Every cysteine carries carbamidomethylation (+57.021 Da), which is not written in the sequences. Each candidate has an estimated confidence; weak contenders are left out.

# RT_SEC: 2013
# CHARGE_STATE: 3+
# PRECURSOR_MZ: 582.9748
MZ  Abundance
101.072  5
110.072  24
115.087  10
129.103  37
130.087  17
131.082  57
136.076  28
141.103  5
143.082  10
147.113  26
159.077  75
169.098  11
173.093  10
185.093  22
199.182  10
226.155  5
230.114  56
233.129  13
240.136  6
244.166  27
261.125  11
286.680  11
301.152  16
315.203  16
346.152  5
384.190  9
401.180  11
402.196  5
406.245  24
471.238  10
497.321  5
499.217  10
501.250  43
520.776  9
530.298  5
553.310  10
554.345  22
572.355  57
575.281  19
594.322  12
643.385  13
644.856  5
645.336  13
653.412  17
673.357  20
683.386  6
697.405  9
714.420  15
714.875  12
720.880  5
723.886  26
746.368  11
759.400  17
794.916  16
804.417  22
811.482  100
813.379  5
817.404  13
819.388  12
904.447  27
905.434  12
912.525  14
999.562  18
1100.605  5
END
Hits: {"SAAATGTSTSTPAAPTARK": "99%"}
Mods: none
Monoisotopic mass: 1745.8908 Da
Share of listed intensity explained: 63%
Source protein: Ribosomal L1 domain-containing protein 1 (RSL1D1, O76021)
Location: 11-29
Fragment matches: AA-CO internal = 115.087 | y1-H2O = 129.103 | y1-NH3 = 130.087 | a2 = 131.082 | PA-CO internal = 141.103 | AA internal = 143.082 | y1 = 147.113 | b2 = 159.077 | PA internal = 169.098 | AT internal = 173.093 | b3 = 230.114 | PAA internal = 240.136 | y5++ = 286.680 | b4 = 301.152 | b5-H2O = 384.190 | b5 = 402.196 | y8++ = 406.245 | y5-H2O = 554.345 | y5 = 572.355 | y12++ = 594.322 | y6 = 643.385 | y13++ = 644.856 | y14++ = 673.357 | y7-NH3 = 697.405 | y7 = 714.420 | y15-H2O++ = 714.875 | y15++ = 723.886 | y16++ = 759.400 | y17++ = 794.916 | y8 = 811.482 | y9 = 912.525 | y10 = 999.562 | y11 = 1100.605

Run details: The sample was prepared from Homo sapiens. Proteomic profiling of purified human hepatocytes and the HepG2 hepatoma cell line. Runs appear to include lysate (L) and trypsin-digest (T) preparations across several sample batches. Sample details: method: Q Exactive, LC-MS/MS. Spectra were acquired by HCD fragmentation.